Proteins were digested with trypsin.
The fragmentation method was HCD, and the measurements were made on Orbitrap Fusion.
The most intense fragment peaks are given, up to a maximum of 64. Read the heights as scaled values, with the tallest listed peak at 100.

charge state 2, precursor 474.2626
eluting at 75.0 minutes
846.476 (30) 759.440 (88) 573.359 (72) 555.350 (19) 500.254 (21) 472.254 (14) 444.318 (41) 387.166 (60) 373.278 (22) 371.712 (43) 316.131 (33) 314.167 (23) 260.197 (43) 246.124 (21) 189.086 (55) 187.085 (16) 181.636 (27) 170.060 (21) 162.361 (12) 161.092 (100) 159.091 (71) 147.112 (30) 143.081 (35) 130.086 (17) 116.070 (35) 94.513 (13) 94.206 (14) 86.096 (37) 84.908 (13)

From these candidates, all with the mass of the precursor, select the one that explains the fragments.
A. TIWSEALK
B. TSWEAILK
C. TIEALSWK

B (TSWEAILK). Tally of matched b and y ions: 3 for A, 8 for B and 2 for C.

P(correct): 99%
Identified fragments: [(86.096, "Imm-L/I"), (130.086, "y(1)-NH3"), (147.112, "y(1)"), (159.091, "Imm-W"), (161.092, "a(2)"), (189.086, "b(2)"), (260.197, "y(2)"), (316.131, "internal-WE"), (371.712, "y(6)-NH3^2"), (373.278, "y(3)"), (387.166, "internal-WEA"), (444.318, "y(4)"), (555.350, "y(5)-H2O"), (573.359, "y(5)"), (759.440, "y(6)"), (846.476, "y(7)")]